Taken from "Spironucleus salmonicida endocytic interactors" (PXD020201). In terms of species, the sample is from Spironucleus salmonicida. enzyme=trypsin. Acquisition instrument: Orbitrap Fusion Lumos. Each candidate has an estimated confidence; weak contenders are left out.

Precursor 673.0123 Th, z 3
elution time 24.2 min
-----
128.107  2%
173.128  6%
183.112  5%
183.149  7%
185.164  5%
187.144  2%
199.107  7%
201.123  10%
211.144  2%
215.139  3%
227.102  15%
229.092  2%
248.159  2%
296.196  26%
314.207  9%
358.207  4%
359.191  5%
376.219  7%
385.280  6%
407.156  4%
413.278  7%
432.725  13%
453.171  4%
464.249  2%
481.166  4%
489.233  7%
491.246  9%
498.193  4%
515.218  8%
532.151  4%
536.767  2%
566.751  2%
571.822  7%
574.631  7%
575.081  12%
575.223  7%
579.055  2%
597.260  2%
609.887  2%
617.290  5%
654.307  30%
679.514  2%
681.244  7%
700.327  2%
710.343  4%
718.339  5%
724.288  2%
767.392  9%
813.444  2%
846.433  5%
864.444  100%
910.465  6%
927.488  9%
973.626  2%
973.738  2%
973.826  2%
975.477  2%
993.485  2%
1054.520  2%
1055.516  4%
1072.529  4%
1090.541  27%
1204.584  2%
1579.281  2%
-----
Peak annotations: 173.128 -> a2; 183.112 -> b2-H2O; 183.149 -> internal-PI-CO; 187.144 -> internal-TL-CO; 199.107 -> internal-PE-CO; 201.123 -> b2; 211.144 -> internal-PI; 215.139 -> internal-TL; 227.102 -> internal-PE; 229.092 -> internal-NN; 248.159 -> y2; 296.196 -> b3-H2O; 314.207 -> b3; 358.207 -> y3-H2O; 359.191 -> y3-NH3; 376.219 -> y3; 385.280 -> a4; 407.156 -> internal-YDQ; 413.278 -> b4; 432.725 -> y7++; 489.233 -> internal-PIYD; 491.246 -> y4; 536.767 -> y9-H2O++; 617.290 -> internal-PIYDQ; 654.307 -> y5; 718.339 -> internal-PIYDQT; 767.392 -> y6; 813.444 -> b8; 846.433 -> y7-H2O; 864.444 -> y7; 910.465 -> b9-NH3; 927.488 -> b9; 975.477 -> y8-H2O; 993.485 -> y8; 1072.529 -> y9-H2O; 1090.541 -> y9; 1204.584 -> y10
What it could be:
1. VTLVTANNNPEPIYDQTK	99%
Mods: none
Molecular formula: C88H141N23O31
Matched intensity: 78%
Backbone bonds with an ion: 12 of 17
Source protein: Dynein heavy chain (SS50377_14661, V6LX80)
Protein positions: 2517-2534
Protein's organism: Spironucleus salmonicida
Neutral mass: 2016.015 Da